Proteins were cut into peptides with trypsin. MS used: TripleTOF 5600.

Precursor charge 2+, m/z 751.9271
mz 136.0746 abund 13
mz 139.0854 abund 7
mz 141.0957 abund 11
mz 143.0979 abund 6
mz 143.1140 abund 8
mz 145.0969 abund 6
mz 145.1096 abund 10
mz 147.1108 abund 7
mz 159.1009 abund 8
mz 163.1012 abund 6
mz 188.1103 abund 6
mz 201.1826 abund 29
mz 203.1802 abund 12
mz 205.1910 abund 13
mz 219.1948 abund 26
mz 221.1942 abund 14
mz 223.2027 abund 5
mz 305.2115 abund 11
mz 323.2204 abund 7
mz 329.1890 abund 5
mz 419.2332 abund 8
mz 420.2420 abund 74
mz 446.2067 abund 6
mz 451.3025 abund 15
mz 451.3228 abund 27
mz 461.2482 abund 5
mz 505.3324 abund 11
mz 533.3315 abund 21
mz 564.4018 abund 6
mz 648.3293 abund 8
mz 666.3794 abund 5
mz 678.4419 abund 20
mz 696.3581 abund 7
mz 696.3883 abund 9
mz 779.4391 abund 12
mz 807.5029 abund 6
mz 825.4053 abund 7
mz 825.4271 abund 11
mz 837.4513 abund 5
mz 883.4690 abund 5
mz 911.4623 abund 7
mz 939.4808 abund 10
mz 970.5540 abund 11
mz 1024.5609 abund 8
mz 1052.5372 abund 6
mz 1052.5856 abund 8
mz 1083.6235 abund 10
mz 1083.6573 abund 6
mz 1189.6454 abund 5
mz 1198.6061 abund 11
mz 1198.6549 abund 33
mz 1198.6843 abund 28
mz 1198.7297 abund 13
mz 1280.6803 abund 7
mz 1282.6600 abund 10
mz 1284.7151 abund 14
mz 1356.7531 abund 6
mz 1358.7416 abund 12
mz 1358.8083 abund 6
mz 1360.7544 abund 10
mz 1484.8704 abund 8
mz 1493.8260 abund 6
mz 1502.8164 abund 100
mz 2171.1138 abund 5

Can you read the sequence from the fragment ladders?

At charge 2+, a precursor m/z of 751.9271 gives a neutral mass of 1501.840 Da.

With water plus a proton (19.018) as the starting point, the y ladder from the C-terminus reads:
y1 451.3228: +432.3050 = K(+304.21)
y2 564.4018: +113.0790 = L/I
y(n) 678.4419: +114.0401 = perhaps N, or G + G
y(n) 807.5029: +129.0610 = E
y(n) 970.5540: +163.0511 = Y
y(n) 1083.6235: +113.0695 = L/I
Delta (MH+ - last y): 419.22 = D with the terminal +304.21

b ladder from the N-terminus, baseline proton = 1.007:
b1 420.2420: +419.2347 = D with the terminal +304.21
b2 533.3315: +113.0895 = L/I
b3 696.3883: +163.0568 = Y
b4 825.4271: +129.0388 = E
b(n) 939.4808: +114.0537 = perhaps N, or G + G
Delta mass, final b ion to full peptide (MH+ minus water): 545.36 = a gap (residues unknown)

Sequence with mass gaps: [iTRAQ8plex]-DLYE[114.0537 Da]LK[iTRAQ8plex]. L = Leu or Ile.

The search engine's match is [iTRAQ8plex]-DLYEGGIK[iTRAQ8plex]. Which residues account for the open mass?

GG accounts for the 114.0537 gap (calc. 114.043).
Calculated mass 1501.860 Da; observed 1501.840 Da.

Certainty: secure, 99%
What each peak is: b1 420.2420, y1 451.3228, b2 533.3315, y4 678.4419, Imm-Y 136.0746, a2 505.3324, y6 970.5540, b4 825.4271, tag ion 305.2115, b6 939.4808, y7 1083.6235, b3 696.3883, a7 1024.5609, b7 1052.5372, y5 807.5029, y2 564.4018